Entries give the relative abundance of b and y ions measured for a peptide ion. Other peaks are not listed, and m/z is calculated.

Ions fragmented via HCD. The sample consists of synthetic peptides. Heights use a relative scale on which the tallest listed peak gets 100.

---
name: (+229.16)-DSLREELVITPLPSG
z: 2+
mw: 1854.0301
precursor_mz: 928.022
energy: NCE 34
mzs: [163.071,260.124,345.197,373.208,432.229,470.261,536.795,571.309,586.330,642.872,684.393,693.396,701.414,741.922,798.464,959.500,1072.584,1154.630,1171.652,1284.736,1385.784,1595.921]
intensities: [4,100,5,3,1,7,11,4,31,19,22,27,1,16,21,4,5,4,10,6,9,9]
ann: ["y2","y3","b1","y4","b2","y5","b7^2","y6","b8^2","b9^2","y7","b10^2","b4","b11^2","b12^2","b6","b7","y11","b8","b9","b10","b12"]

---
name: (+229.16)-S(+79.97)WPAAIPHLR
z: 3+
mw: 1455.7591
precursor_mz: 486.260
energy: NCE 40
mzs: [175.119,213.135,261.661,288.203,397.169,425.262,522.315,583.248,635.399,706.436,751.338,777.473,822.375]
intensities: [22,10,20,13,14,20,100,7,6,11,21,4,15]
ann: ["y1","y3^2","y4^2","y2","b1","y3","y4","b2","y5","y6","b4","y7","b5"]

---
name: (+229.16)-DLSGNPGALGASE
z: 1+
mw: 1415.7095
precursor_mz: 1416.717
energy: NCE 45
mzs: [148.060,235.092,345.197,458.281,545.313,602.335,716.378,813.430,870.452,941.489]
intensities: [2,4,100,24,22,18,25,3,6,1]
ann: ["y1","y2","b1","b2","b3","b4","b5","b6","b7","b8"]

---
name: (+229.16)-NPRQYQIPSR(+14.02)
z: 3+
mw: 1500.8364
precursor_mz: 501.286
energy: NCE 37
mzs: [187.113,189.135,276.167,299.187,344.213,363.216,373.219,441.266,444.748,486.303,508.777,531.296,565.319,579.823,613.846,614.362,657.362,777.425,905.484,1016.547]
intensities: [9,71,5,36,66,10,100,3,15,43,83,2,41,34,11,39,25,24,19,8]
ann: ["y3^2","y1","y2","b3^2","b1","b4^2","y3","b2","b5^2","y4","b6^2","y8^2","b7^2","y9^2","b8^2","y5","b9^2","y6","y7","b6"]

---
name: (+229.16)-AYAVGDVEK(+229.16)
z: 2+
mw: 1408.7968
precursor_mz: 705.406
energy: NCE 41
mzs: [301.207,376.276,464.271,505.318,535.308,604.387,634.376,691.398,719.414,776.435,806.425,875.504,905.493,946.541,1034.536,1109.604]
intensities: [87,63,80,34,100,58,31,12,13,49,80,28,12,24,15,20]
ann: ["b1","y1","b2","y2","b3","y3","b4","b5","y4","y5","b6","y6","b7","y7","b8","y8"]

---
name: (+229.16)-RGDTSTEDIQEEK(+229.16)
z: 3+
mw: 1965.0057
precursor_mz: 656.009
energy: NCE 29
mzs: [279.664,373.703,376.276,381.713,438.255,488.749,505.318,546.262,602.804,634.361,666.833,731.355,762.419,795.876,875.504,976.490,990.531,1091.517,1204.601,1408.700]
intensities: [8,1,11,5,1,7,17,100,31,31,44,24,24,8,17,2,2,8,6,3]
ann: ["b3^2","b5^2","y1","y4^2","y5^2","b7^2","y2","b8^2","b9^2","y3","b10^2","b11^2","y4","b12^2","y5","b7","y6","b8","b9","y10"]

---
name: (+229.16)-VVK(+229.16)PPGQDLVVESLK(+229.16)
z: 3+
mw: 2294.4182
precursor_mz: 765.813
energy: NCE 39
mzs: [329.239,376.276,393.286,428.307,441.812,489.360,518.850,576.392,582.879,640.392,696.934,705.434,746.469,755.938,785.565,796.003,804.503,860.524,903.571,904.040,934.567,984.101,1016.655,1131.682,1259.741,1279.777,1316.762]
intensities: [44,65,49,26,7,15,9,32,11,100,40,27,30,17,19,10,29,6,11,2,4,2,9,4,1,2,2]
ann: ["b1","y1","b3^2","b2","b4^2","y2","b6^2","y3","b7^2","b8^2","b9^2","y4","b10^2","y12^2","b3","b11^2","y5","b12^2","y6","b13^2","y13^2","y14^2","y7","y8","y9","b8","y10"]

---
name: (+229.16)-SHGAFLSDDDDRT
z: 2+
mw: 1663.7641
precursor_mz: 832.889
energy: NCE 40
mzs: [120.066,276.167,317.202,391.194,454.261,506.221,511.283,582.320,621.247,729.388,736.274,773.360,823.306,842.472,936.391,1044.531,1083.459,1154.496,1159.558,1211.517,1274.585,1348.576,1389.612]
intensities: [3,90,57,100,30,39,37,50,30,36,5,3,10,11,5,8,4,7,6,13,7,3,4]
ann: ["y1","y2","b1","y3","b2","y4","b3","b4","y5","b5","y6","b12^2","y7","b6","y8","b8","y9","y10","b9","y11","b10","y12","b11"]

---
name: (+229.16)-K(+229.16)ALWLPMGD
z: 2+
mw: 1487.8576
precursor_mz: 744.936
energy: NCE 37
mzs: [134.045,191.066,322.107,419.159,479.318,532.244,535.860,584.386,587.428,649.907,658.465,771.549,957.629,1070.713]
intensities: [2,3,13,33,100,3,64,6,11,3,12,32,29,15]
ann: ["y1","y2","y3","y4","b4^2","y5","b5^2","b6^2","b1","b7^2","b2","b3","b4","b5"]

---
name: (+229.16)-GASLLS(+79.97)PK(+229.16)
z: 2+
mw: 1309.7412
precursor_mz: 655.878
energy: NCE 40
mzs: [287.192,358.229,376.276,445.261,473.328,558.345,671.429]
intensities: [14,22,49,42,100,45,20]
ann: ["b1","b2","y1","b3","y2","b4","b5"]

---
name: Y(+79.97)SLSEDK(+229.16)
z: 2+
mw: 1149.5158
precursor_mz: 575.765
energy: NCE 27
mzs: [331.069,354.192,376.276,410.734,444.153,454.250,491.303,531.185,620.345,660.228,707.377,775.255,820.461]
intensities: [27,3,47,23,9,6,53,7,52,3,100,3,13]
ann: ["b2","y4^2","y1","y5^2","b3","y6^2","y2","b4","y3","b5","y4","b6","y5"]

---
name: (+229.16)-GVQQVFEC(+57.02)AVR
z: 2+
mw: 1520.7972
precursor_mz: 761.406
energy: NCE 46
mzs: [175.119,274.187,287.192,345.224,386.260,505.255,514.319,634.298,642.377,741.446,781.366,880.435,888.514,1008.493,1017.557,1136.552,1177.587,1235.620]
intensities: [80,7,70,10,54,26,72,6,100,35,8,6,10,3,7,3,1,2]
ann: ["y1","y2","b1","y3","b2","y4","b3","y5","b4","b5","y6","y7","b6","y8","b7","y9","b8","y10"]